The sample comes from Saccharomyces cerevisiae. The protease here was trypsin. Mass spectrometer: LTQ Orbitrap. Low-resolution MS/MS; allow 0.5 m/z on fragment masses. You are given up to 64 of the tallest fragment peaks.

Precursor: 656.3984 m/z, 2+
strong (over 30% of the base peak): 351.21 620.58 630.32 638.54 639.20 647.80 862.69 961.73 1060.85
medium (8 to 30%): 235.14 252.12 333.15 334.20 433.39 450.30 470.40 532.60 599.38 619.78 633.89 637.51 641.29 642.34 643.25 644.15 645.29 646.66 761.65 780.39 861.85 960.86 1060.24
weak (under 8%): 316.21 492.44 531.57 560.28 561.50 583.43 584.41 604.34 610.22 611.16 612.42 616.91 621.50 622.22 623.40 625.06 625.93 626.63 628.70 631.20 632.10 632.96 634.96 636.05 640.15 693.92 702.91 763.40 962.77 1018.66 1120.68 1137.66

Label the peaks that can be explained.
b3-H2O = 333.15, b3-NH3 = 334.20, b3 = 351.21, b4-NH3 = 433.39, b4 = 450.30, y5 = 599.38, p-H2O 2+ = 647.80, y7 = 862.69, y8 = 961.73, y8 isotope = 962.77, b9 = 1018.66

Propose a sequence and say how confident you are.
SK(+6.02)EVEK(+6.02)AHPIR(+6.02)
Confidence: 0.90

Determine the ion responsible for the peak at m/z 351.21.
The identity of the m/z 351.21 peak is b3: the first 3 residues (SKE), charge 1+.

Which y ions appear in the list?
y5, y7 and y8.